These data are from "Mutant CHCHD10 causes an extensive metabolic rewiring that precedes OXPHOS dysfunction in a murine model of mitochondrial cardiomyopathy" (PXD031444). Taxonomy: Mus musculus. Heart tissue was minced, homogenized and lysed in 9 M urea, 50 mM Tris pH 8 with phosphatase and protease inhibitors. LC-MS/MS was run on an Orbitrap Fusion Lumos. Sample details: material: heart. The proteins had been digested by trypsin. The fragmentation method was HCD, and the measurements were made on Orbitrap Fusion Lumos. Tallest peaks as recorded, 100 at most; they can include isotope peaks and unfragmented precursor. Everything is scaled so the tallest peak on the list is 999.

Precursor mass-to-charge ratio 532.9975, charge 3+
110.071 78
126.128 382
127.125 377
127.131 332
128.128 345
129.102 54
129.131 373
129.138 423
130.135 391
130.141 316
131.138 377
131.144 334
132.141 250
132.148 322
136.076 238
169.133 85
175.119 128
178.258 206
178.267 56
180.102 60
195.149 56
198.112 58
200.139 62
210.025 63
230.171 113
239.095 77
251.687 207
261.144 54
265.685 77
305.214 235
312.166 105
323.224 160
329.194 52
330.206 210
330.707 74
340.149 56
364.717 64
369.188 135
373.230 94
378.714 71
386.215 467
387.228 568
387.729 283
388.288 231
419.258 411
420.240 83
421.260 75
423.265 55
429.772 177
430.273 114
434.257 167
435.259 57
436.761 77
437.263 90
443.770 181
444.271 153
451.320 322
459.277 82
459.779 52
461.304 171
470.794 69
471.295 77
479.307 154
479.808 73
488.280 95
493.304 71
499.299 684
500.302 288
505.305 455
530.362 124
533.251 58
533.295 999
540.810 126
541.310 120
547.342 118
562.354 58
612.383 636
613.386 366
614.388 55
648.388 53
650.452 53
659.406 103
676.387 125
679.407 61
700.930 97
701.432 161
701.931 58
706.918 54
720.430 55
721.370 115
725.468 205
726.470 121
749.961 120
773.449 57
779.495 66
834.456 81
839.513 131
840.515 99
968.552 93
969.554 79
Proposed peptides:
* VPK(+304.21)ENILLGPGR | 50%
* VPK(+304.21)ENIILGPGR | 50%
Peaks accounted for for the leading candidate: y1 at 175.119; y3 at 329.194; y4 at 386.215; y5 at 499.299; y6 at 612.383; y7 at 725.468; y8 at 839.513; y9 at 968.552; y10 2+ at 700.930; b5 2+ at 436.761; b6 2+ at 493.304; y3-NH3 at 312.166; y4-NH3 at 369.188; a2 at 169.133; internal-PK(+304.21)E at 659.406; internal-PK(+304.21)EN at 773.449; whole tag at 305.214; reporter ion at 126.128; reporter ion at 127.125; reporter ion at 127.131; reporter ion at 128.128; reporter ion at 129.131; reporter ion at 129.138; reporter ion at 130.135; reporter ion at 130.141; reporter ion at 131.138; reporter ion at 131.144; reporter ion at 132.141; reporter ion at 132.148; y5 isotope at 500.302; y6 isotope at 613.386; y6 2nd isotope at 614.388; y10 2+ isotope at 701.432; y10 2+ 2nd isotope at 701.931; y7 isotope at 726.470; y8 isotope at 840.515; y9 isotope at 969.554